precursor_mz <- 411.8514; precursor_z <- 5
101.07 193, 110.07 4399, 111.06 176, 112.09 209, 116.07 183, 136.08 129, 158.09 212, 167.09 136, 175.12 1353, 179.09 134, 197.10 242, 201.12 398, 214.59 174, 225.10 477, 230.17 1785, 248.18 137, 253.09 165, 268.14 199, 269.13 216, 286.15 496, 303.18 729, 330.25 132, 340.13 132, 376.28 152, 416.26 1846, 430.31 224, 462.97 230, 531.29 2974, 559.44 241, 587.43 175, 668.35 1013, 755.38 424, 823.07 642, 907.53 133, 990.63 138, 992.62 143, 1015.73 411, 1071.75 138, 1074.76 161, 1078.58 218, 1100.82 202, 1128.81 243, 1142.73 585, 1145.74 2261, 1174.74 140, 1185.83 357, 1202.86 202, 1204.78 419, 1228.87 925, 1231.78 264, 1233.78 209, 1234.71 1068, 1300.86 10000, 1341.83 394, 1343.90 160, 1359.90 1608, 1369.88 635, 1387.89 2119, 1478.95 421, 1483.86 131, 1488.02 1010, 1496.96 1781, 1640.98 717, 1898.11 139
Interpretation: (tmt)-K(tmt)AK(tmt)LGDSHDLQR, probability 0.99
PTMs: a TMT 6/10/11-plex tag on the N-terminus, a TMT 6/10/11-plex tag on K1 and a TMT 6/10/11-plex tag on K3; Monoisotopic mass: 2054.2205 Da; Share of listed intensity explained: 68%; Cleavages seen: 10 of 11
Explained peaks:
101.07 → immonium Q
110.07 → immonium H
112.09 → immonium R-NH3
158.09 → y1-NH3
175.12 → y1
197.10 → int. SH-CO
225.10 → int. SH
230.17 → tag ion
253.09 → int. HD
286.15 → y2-NH3
303.18 → y2
340.13 → int. DSH
416.26 → y3
531.29 → y4
559.44 → a1
587.43 → b1
668.35 → y5
755.38 → y6
1015.73 → b3
1100.82 → a4
1128.81 → b4
1185.83 → b5
1300.86 → b6
1359.90 → a7
1369.88 → b7-H2O
1387.89 → b7

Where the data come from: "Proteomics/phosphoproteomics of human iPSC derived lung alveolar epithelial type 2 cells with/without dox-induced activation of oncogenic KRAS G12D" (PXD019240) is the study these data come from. Origin (species): Homo sapiens. Recorded for this sample: strain: iPSC line with NKX2-1 GFP and SFTPC tdTomato reporters; material: iPSC-derived alveolar epithelial type 2 cells; genotype: doxycycline-inducible KRAS G12D in AAVS1; extract: whole proteome; tmt mix: doxycycline vs vehicle. Peptides were produced with trypsin as the protease. Acquisition was done on Q Exactive HF-X. Charge deconvolution was applied to those fragments whose charge was readable.